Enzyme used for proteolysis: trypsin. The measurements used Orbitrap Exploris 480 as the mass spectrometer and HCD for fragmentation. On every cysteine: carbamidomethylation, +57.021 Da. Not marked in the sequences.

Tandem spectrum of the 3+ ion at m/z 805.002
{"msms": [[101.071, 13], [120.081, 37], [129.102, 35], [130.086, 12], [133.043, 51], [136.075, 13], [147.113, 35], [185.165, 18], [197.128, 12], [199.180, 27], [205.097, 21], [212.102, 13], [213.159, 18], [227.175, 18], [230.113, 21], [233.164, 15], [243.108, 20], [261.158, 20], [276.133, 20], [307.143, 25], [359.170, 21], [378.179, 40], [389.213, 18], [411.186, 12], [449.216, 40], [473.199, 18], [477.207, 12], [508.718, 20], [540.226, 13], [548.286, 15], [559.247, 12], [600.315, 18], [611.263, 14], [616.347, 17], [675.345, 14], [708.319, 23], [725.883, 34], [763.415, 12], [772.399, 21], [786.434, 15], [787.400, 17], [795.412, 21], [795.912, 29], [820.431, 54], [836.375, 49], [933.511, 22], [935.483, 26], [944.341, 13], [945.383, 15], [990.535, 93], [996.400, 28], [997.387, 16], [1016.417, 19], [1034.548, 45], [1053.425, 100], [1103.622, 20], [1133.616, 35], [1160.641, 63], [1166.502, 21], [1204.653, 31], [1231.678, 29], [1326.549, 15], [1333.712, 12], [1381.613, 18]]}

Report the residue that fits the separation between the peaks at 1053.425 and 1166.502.
The residue matching the gap of 113.077 is leucine or isoleucine (L/I), residue mass 113.084.

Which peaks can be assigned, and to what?
- 147.113: y1
- 307.143: y2
- 378.179: y3
- 449.216: y4
- 548.286: y5
- 708.319: y6
- 836.375: y8
- 996.400: y9
- 1053.425: y10
- 1166.502: y11
- 1326.549: y12
- 945.383: b9
- 1016.417: b10
- 129.102: y1-H2O
- 130.086: y1-NH3
- 411.186: b4-NH3
- 540.226: b5-NH3
- 611.263: b6-NH3
- 101.071: a1
- 133.043: imm C(cam)

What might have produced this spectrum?
QIADEAMDAAACIGCGACVAACK [0.90]
Probably mixed in: FGATAGLGLGFNLNQK/2 at m/z 804.43, with b2 205.097, b3 276.133, y3 389.213, b8 675.345, y7 820.431, y8 933.511, y9 990.535, y10 1103.622, y11 1160.641, y12 1231.678